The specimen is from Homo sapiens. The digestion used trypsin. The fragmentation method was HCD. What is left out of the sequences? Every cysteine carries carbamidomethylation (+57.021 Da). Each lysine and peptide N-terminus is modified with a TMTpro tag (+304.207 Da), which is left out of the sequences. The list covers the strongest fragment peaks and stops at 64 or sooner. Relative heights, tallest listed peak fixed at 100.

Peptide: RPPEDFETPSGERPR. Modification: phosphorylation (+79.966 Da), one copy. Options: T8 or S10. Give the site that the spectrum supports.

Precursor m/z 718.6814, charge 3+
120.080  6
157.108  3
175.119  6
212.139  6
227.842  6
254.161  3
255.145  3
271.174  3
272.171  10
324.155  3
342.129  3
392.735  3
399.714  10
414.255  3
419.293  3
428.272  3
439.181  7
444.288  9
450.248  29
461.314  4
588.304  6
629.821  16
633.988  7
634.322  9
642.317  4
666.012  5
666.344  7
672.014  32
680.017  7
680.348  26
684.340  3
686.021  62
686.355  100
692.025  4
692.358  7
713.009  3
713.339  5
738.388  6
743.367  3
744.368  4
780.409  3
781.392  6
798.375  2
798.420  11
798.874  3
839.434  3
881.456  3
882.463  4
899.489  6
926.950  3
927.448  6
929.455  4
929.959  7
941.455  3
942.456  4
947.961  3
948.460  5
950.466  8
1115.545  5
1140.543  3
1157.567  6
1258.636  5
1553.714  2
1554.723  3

T8 fits y7++ at 399.714 and y7+ at 798.420; the alternative, S10, fails to. Modification site T8, peptide RPPEDFET(ph)PSGERPR.

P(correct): 0.99
Peak labels: 120.080 [imm. F]; 157.108 [y1-H2O+]; 175.119 [y1+]; 254.161 [y2-H2O+]; 255.145 [y2-NH3+]; 271.174 [b2-NH3++]; 272.171 [y2+]; 324.155 [PPE internal]; 342.129 [PED internal]; 392.735 [b4++]; 399.714 [y7++]; 428.272 [y3+]; 439.181 [PPED internal]; 450.248 [b5++]; 461.314 [b1+]; 588.304 [b7++]; 629.821 [b8-H3PO4++]; 684.340 [y6-NH3+]; 686.021 [prec-H3PO4+++]; 686.355 [prec-H3PO4+++ M+1]; 713.009 [prec-NH3+++]; 713.339 [prec-NH3+++ M+1]; 780.409 [y7-H2O+]; 781.392 [y7-NH3+]; 798.375 [y14-H3PO4++]; 798.420 [y7+]; 798.874 [y14-H3PO4++ M+1]; 881.456 [y8-H3PO4+]; 882.463 [b5-NH3+]; 899.489 [b5+]; 1157.567 [y10-H3PO4+]; 1258.636 [b8-H3PO4+]